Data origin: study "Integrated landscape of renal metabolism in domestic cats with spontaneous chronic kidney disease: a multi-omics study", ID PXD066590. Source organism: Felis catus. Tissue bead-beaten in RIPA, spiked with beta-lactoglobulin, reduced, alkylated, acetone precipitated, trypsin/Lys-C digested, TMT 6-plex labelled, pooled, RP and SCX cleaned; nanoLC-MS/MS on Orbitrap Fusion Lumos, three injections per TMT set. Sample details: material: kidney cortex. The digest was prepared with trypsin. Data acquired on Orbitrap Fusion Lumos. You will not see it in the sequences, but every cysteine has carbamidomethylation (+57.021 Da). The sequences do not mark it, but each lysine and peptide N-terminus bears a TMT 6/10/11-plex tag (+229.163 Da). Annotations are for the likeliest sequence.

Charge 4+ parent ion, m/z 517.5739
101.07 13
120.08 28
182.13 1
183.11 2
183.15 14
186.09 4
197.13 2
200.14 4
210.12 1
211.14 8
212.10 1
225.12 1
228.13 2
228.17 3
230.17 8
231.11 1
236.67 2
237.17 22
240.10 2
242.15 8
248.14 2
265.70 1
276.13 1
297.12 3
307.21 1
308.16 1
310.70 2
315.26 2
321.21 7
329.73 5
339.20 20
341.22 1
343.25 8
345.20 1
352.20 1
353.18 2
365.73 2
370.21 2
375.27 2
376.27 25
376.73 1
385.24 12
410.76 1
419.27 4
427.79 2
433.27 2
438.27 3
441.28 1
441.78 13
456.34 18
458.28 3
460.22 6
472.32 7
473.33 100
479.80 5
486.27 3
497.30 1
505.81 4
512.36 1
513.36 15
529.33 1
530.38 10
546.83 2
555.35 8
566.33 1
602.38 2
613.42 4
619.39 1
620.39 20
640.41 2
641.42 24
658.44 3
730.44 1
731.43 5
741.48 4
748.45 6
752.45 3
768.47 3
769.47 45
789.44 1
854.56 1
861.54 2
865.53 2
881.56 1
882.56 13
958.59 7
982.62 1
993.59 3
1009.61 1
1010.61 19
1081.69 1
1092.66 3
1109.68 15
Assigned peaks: 376.27 (y1 +K); 473.33 (y2 +P); 237.17 (y2²⁺); 620.39 (y3 +F); 310.70 (y3²⁺); 748.45 (y4 +Q); 861.54 (y5 +I); 958.59 (y6 +P); 479.80 (y6²⁺); 529.33 (y7²⁺ +V); 343.25 (b1 +L); 456.34 (b2 +L); 513.36 (b3 +G); 641.42 (b4 +Q); 769.47 (b5 +Q); 882.56 (b6 +I); 1010.61 (b7 +Q); 1109.68 (b8 +V); 602.38 (y3-H2O); 731.43 (y4-NH3); 752.45 (b5-NH3); 865.53 (b6-NH3); 993.59 (b7-NH3); 1092.66 (b8-NH3); 315.26 (a1); 613.42 (a4); 741.48 (a5); 854.56 (a6); 982.62 (a7); 1081.69 (a8); 183.15 (internal-PI-CO); 186.09 (internal-GQ); 197.13 (internal-VP); 200.14 (internal-QV-CO); 211.14 (internal-PI); 228.13 (internal-QV); 242.15 (internal-QI); 248.14 (internal-QF-CO); 276.13 (internal-QF); 339.20 (internal-PIQ); 341.22 (internal-IQV); 370.21 (internal-QQI); 438.27 (internal-IQVP); 486.27 (internal-PIQF); 101.07 (imm(Q)); 120.08 (imm(F)); 230.17 (whole tag)
Likeliest peptide: LLGQQIQVPIQFPK
Reliability: 99%
Theoretical neutral mass: 2066.2658 Da
Bonds covered: 13 of 13
Taxon: Felis catus
Neutral mass: 2066.266 Da
Residues whose order the peaks leave open: none